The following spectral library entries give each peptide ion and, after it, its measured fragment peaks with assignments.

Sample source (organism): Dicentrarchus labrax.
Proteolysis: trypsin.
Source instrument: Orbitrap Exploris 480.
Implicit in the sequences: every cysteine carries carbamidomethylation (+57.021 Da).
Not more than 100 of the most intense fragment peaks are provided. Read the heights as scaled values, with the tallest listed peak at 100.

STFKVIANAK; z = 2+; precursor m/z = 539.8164
120.081 50 immonium F
129.102 100 y1-18
130.087 16 y1-17
133.043 6
136.076 15
143.081 11
143.118 3
147.113 29 y1
155.082 4
161.092 17 a2
171.076 4 b2-18
173.092 4
175.119 16
183.113 6
183.149 6
186.088 4 internal AN
186.124 3
189.087 16 b2
204.134 18
211.144 5
218.150 13 y2
221.128 3
230.059 4
237.123 4
240.135 3
247.108 4
258.053 3
262.140 4
265.118 3
275.082 7
275.171 22
276.172 26 internal FK
282.181 3
286.149 6
315.167 4 y3-17
318.147 15 b3-18
330.129 4
332.192 9 y3
346.118 9
366.158 4
372.243 10 y7^2
376.219 15
386.203 5 y4-17
393.180 4
394.148 9
400.165 3
403.231 17 y4
412.159 5
428.220 5
445.778 17 y8^2
464.244 4
492.742 5
493.243 5
495.221 4
496.299 4 y9^2
496.801 4 y9^2 iso1
499.741 5
508.748 6
509.246 6
512.262 3
514.752 8
515.255 11
516.316 31 y5
516.750 7
521.272 9
522.252 7
523.226 10
523.757 5
524.256 5
529.760 5
530.263 7
530.812 5 precursor-18^2
531.792 4
545.307 4 b5-18
563.320 11 b5
565.263 4
594.289 11
597.367 4
598.355 3 y6-17
614.318 3
615.384 52 y6
622.285 9
636.301 14
638.351 4
676.400 4 b6
726.453 3 y7-17
735.375 7
737.314 4
743.479 28 y7
747.446 6 b7
749.395 3
794.323 6
806.406 8
833.346 3
851.353 8
855.427 3
861.483 3 b8
868.382 4
890.551 15 y8
979.417 7
Confidence in the match: very high, 99%

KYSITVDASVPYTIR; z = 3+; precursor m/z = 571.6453
120.081 18
129.102 29
130.087 10
133.043 4
136.076 43 immonium Y
142.069 4
147.113 20
153.103 4
157.134 6
159.077 4
159.092 11
169.097 4
169.134 4
173.128 7
175.119 21 y1
181.096 7 b3-18^2
183.149 11
185.129 4
185.165 3
187.090 12
189.087 5
193.097 19
195.088 4
197.129 4
201.123 7
211.144 5
215.139 8
217.081 5
221.091 9
233.129 17
235.094 8
235.144 17
237.090 4
239.114 19
245.096 5
256.093 6
256.145 6
260.198 5
261.124 5
263.138 7
317.219 12
320.197 6
325.187 32 y5^2
338.185 4
350.136 4
358.178 7
362.171 4 b3-17
389.252 10 y3
416.287 3
439.229 5
478.316 4
492.281 4 b4
494.943 4
523.632 13
526.959 7
536.293 10
545.303 5
545.638 10
551.310 94
552.736 5
560.965 6
562.818 33
565.818 15
566.643 12
566.968 12
575.318 5 b5-18
593.330 5 b5
621.333 4
630.339 27
632.338 6 y5-17
633.351 4
649.367 100 y5
660.370 6
671.363 5
679.874 52
681.359 12
692.406 8
727.352 4
736.416 35
739.386 4
741.411 6
748.436 4 y6
784.943 32
790.409 4
794.438 15
805.456 11
807.429 11 b7
835.467 6 y7
878.462 7 b8
883.447 5
904.527 16
905.517 8
923.478 8
924.495 7
947.482 20 b9-18
965.494 11 b9
996.530 3
1005.573 16
1015.553 6
1021.531 3 y9
Confidence in the match: very high, 99%

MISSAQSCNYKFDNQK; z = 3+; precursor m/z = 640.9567
129.102 100 y1-18
130.087 5 y1-17
133.043 10 immonium C(cam)
143.081 6
147.113 9 y1
153.102 8
172.115 21
175.071 4
186.123 3
197.128 9
200.103 4
204.134 24
217.137 66 a2
226.118 5
228.098 6
228.171 14
240.134 6
242.150 14
244.132 6
245.132 10 b2
258.089 4
263.134 3
271.122 10
272.105 10
289.133 10
299.136 3
313.151 7
319.162 11
328.143 3
342.142 3
343.199 5
355.160 4
365.144 5
370.247 5
382.172 15
383.156 11
389.215 5 y3
394.246 5
399.655 7
400.184 31
422.240 6
428.175 6
432.245 8
464.213 4
467.260 11
481.237 4
482.224 8
485.272 28
499.254 9
504.241 4 y4
507.197 4
509.275 5
510.174 5
536.284 3
537.268 4
542.254 4
545.331 6
554.294 6
585.287 3
585.618 6
591.286 10
591.621 19
595.321 4
596.310 4
605.258 5
606.280 5
609.829 5
613.331 7
613.822 5
614.315 3
614.754 3
623.314 34
624.305 10
646.377 11
651.310 6 y5
652.298 6
707.810 5 y11-17^2
733.856 4
742.363 22
742.865 24
751.838 4 y12^2
759.467 4
779.404 4 y6
795.356 5 y13^2
830.360 5 y14-17^2
838.871 19 y14^2
878.413 3
886.428 10
886.926 14
894.446 3
974.550 8
1007.515 4
1089.581 6
1090.576 6
1216.540 4 y9
1286.549 3 y10-17
1288.539 3
1303.574 9 y10
1483.715 3
1484.719 4
Confidence in the match: very high, 99%

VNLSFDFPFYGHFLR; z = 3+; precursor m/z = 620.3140
120.081 82 immonium F
120.091 5
127.087 5
129.067 4
129.102 28
130.086 4
133.043 6
136.076 30 immonium Y
147.113 10
169.097 15
173.128 8
175.119 32 y1
183.113 5
183.150 6
186.124 10 a2
197.093 19 b2-17
200.139 15
201.123 11
207.113 18
214.118 71 b2
215.142 5
217.134 13
228.134 8
233.165 5
235.107 23
243.133 11
245.128 14
247.077 4
263.103 18
274.188 8
284.089 6
288.205 6 y2
297.156 4
327.203 7 b3
337.150 29
350.135 31 internal SFD
355.161 71
369.213 5
371.195 4
375.234 17
379.199 4
383.156 52
389.146 3
391.684 4
392.186 5
396.712 6 y6^2
435.270 8 y3
463.215 4 internal LSFD
468.246 4
470.245 4 y7^2
475.286 4
488.320 17
496.240 13
518.771 41 y8^2
572.330 7 y4
592.307 17 y9^2
599.352 3
611.823 4
616.377 28
617.368 19
625.287 4
629.350 28 y5
643.283 9
645.299 7
649.808 5
720.353 3
724.363 4
727.410 5
728.401 9
737.382 6
742.426 7
745.421 59
746.412 41
751.434 10
756.367 16
758.379 9
766.878 6 y12^2
792.419 33 y6
793.410 14
794.402 3
812.336 8
841.491 10
850.498 5
858.503 43
860.488 5
869.457 7
880.450 4
939.482 24 y7
965.527 8
967.521 4
967.991 5
988.564 10
1019.519 5 y8-17
1024.532 3
1036.538 100 y8
1183.608 9 y9
1298.629 14 y10
1299.659 8
1300.637 4
1532.721 4 y12
Confidence in the match: very high, 99%

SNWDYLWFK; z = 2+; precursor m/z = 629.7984
120.081 35 immonium F
129.102 34 y1-18
130.065 28
130.086 19 y1-17
132.082 7
136.076 27 immonium Y
141.102 18
143.119 7
145.098 4
147.113 39 y1
157.061 29
157.135 7
159.092 100 immonium W
167.047 7
169.097 23
169.134 5
170.061 9
171.114 5
173.129 4
174.087 12 a2
175.119 16
183.151 7
184.074 4 b2-18
185.056 19 b2-17
185.129 5
187.088 7
197.129 8
197.166 6
201.125 4
202.082 47 b2
212.104 7
215.086 8
226.120 4
228.136 5
268.166 17
272.176 4
276.172 5 y2-18
277.157 5 y2-17
279.097 10
282.185 7
284.103 5
285.088 4
288.137 5
294.181 41 y2
299.174 5
300.172 5
302.116 8
306.163 6
307.143 4
308.164 9
314.157 9
325.189 11
343.145 7
343.235 15
353.219 20
355.161 10
357.109 4
371.178 29
383.156 10
392.181 14 internal DYL
424.256 22
435.240 5
442.217 6
456.224 15
458.311 22
463.240 7
465.175 10 internal WDY
480.260 38 y3
484.267 7
486.163 10 b4-17
506.751 5
511.240 4
515.327 5
541.284 12
578.260 13 internal WDYL
592.779 7
593.353 15
611.346 5
614.790 8
616.383 5
656.417 13
657.410 4
662.396 8
745.418 11
746.433 5
756.409 28 y5
764.353 5
803.492 7
832.504 8
858.518 8
871.434 37 y6
873.436 5
933.540 18
948.418 4
991.547 18
1057.516 29 y7
1059.533 4
1090.599 12
1091.630 7
1161.662 6
Confidence in the match: very high, 99%